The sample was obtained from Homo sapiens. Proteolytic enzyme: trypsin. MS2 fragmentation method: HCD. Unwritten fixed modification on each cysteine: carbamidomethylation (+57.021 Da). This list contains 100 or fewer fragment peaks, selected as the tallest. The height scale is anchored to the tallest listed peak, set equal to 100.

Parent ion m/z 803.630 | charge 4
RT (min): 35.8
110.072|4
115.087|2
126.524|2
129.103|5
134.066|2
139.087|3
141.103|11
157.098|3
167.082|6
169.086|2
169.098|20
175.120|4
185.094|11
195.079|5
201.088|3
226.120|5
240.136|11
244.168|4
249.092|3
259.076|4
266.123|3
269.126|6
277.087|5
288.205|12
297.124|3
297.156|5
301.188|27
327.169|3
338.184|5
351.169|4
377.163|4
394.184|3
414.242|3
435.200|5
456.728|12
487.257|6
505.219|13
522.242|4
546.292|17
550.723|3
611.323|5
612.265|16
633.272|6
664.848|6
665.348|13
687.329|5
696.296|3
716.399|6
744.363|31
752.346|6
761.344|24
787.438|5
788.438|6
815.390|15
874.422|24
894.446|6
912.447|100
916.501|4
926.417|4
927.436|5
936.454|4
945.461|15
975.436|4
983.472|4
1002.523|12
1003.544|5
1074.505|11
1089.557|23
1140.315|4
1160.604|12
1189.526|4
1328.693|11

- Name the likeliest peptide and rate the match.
  [-17.0265]-QQHQQQLAEDAKDVPGGGPSSSAPAGAEADGPK
Estimated probability: 0.99

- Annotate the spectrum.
  y10 912.447 | y8 744.363 | y3 301.188 | b6 761.344 | b7 874.422 | int(AP) 169.098 | b8 945.461 | y9 815.390 | b4 505.219 | y10(2+) 456.728 | int(APA) 240.136 | b9 1074.505 | int(AP-CO) 141.103 | int(PS) 185.094 | b5 633.272 | y10-H2O 894.446 | int(PGGG) 269.126 | int(PS-H2O) 167.082 | b13(2+) 752.346 | y5 487.257 | int(PAG) 226.120 | int(APAG) 297.156 | y7 687.329 | y1-H2O 129.103 | b8-H2O 927.436 | y2 244.168 | imm(H) 110.072 | b10 1189.526 | int(QHQQ) 522.242 | b3 377.163 | y11 983.472 | int(PS-CO) 157.098 | int(QHQ) 394.184 | int(SAPA) 327.169 | int(AE) 201.088
Probable co-eluting peptide: M[+15.9949]EPAASSQAAVEELR, 2+, precursor 802.89. Ions: y1 175.120 | b2 277.087 | y2 288.205 | y4 546.292 | y6 716.399 | y7 787.438 | y9 1002.523 | y10 1089.557 | y11 1160.604 | y13 1328.693